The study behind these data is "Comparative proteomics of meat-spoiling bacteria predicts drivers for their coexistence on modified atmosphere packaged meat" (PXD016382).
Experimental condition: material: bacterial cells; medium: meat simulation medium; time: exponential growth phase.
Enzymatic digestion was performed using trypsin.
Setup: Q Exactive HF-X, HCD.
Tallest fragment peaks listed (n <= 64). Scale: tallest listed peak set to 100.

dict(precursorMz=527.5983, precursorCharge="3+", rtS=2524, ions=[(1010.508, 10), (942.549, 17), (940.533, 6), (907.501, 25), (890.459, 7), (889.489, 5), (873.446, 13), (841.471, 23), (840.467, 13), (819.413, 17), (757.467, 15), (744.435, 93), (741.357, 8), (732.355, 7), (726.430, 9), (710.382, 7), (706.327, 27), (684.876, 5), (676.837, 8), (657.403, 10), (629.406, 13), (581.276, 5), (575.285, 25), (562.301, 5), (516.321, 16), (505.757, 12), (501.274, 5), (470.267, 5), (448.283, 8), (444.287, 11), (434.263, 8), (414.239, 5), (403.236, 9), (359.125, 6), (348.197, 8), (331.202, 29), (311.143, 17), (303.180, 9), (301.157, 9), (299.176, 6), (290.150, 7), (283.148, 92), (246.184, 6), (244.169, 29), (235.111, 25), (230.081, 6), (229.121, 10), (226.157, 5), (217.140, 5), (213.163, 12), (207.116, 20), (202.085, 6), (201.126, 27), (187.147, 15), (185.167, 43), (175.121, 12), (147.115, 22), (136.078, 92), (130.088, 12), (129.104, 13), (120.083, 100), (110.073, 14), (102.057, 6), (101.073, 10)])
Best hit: VENDIHYFDTTVK (confidence 99%)
Precursor error: +13.4 ppm | Share of listed intensity explained: 35% | Cleavages seen: 9 of 12 | Precursor neutral mass: 1579.773 Da | Order not fixed by the main ion series: N3-D4, F8-D9
Peak assignments: {"102.057": "imm E", "110.073": "imm H", "120.083": "imm F", "129.104": "y1-H2O+", "130.088": "y1-NH3+", "136.078": "imm Y", "147.115": "y1+", "201.126": "a2+", "229.121": "b2+", "246.184": "y2+", "359.125": "internal-END", "448.283": "y4+", "505.757": "y8++", "562.301": "y9++", "676.837": "y11++", "710.382": "y6+", "732.355": "y12-H2O++", "741.357": "y12++", "873.446": "y7+", "1010.508": "y8+"}